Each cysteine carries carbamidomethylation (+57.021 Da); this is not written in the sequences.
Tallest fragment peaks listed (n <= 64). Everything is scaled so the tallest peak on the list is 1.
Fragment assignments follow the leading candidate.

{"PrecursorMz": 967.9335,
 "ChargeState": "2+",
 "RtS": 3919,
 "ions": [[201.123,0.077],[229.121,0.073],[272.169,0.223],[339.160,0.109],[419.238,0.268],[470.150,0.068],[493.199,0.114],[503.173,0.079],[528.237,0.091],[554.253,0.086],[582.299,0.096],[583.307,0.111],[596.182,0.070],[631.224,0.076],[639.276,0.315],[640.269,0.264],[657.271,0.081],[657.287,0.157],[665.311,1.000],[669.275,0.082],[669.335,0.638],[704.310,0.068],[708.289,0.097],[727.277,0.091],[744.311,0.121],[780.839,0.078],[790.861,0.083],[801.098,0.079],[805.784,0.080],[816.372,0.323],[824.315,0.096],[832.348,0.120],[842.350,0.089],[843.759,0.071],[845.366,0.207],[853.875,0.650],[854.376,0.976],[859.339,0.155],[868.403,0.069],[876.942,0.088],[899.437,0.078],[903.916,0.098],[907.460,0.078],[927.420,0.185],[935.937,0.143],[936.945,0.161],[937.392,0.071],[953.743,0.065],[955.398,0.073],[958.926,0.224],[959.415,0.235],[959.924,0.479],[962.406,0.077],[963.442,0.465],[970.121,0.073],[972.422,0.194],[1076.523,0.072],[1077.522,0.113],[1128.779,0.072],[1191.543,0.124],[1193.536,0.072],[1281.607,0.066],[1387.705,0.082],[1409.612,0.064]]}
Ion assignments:
272.17: y2
419.24: y3
582.30: y4
669.34: y5
816.37: y6
963.44: y7
1076.52: y8
1191.54: y9
704.31: y11++
853.88: y14++
229.12: b2
528.24: b5
657.29: b6
744.31: b7
859.34: b8
972.42: b9
899.44: y7-CH4SO
780.84: y13-H2O++
845.37: y14-NH3++
339.16: b3-H2O
639.28: b6-H2O
727.28: b7-NH3
955.40: b9-NH3
201.12: a2
958.93: precursor-H2O++
959.42: precursor-NH3++
854.38: y14++ isotope
959.92: precursor-NH3++ isotope
Best hit: EVQGNESDLFM[Oxidation]SYFPR (99%)
Modifications: oxidation on M11; Calculated monoisotopic mass: 1933.8516 Da; Error: +0.4 ppm; Explained intensity: 61%; Protein match: Macrophage-capping protein (CAPG, P40121); Protein positions: 97-112; Organism: Homo sapiens; Precursor neutral mass: 1933.852 Da

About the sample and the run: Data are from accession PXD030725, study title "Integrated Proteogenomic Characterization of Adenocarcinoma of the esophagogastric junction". In terms of species, the sample is from Homo sapiens. Conditions of this sample: material: esophagogastric junction tissue. Digestion protease: trypsin. Data were collected on autoflex.